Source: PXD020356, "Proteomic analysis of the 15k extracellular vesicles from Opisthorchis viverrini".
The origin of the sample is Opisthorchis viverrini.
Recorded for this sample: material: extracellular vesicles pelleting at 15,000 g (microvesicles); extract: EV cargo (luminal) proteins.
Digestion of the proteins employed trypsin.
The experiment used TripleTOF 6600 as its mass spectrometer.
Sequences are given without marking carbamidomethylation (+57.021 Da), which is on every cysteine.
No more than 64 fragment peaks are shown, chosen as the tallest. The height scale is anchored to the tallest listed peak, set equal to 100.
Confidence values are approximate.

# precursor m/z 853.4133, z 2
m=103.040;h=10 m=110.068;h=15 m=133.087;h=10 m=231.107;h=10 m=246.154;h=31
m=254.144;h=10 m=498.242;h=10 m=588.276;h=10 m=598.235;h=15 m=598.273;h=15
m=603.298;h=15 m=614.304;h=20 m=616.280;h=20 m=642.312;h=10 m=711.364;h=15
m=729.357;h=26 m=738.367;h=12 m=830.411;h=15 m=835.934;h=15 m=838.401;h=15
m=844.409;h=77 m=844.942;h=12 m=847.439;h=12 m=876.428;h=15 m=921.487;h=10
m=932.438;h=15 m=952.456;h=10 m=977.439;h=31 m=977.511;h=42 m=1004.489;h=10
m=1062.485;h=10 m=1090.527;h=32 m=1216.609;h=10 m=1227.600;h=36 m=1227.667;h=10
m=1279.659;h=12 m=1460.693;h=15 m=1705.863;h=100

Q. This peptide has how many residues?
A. A total of 14 residues.

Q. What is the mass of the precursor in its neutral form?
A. 1704.812 Da, the result of (m/z minus 1.00728) times 2.

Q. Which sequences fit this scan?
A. ETFTHLTSWLEDAR
Assignment confidence: 0.99

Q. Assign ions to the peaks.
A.
110.068 imm. H
246.154 y2
588.276 a5
598.273 b5-H2O
603.298 y5
614.304 y10++
616.280 b5
729.357 b6
738.367 y12++
830.411 b7
844.409 precursor-H2O++
876.428 y7
1216.609 b10
1227.600 y10
1460.693 b12

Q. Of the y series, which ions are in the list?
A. y2, y5, y7, y10 and y12.

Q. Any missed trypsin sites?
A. None were missed.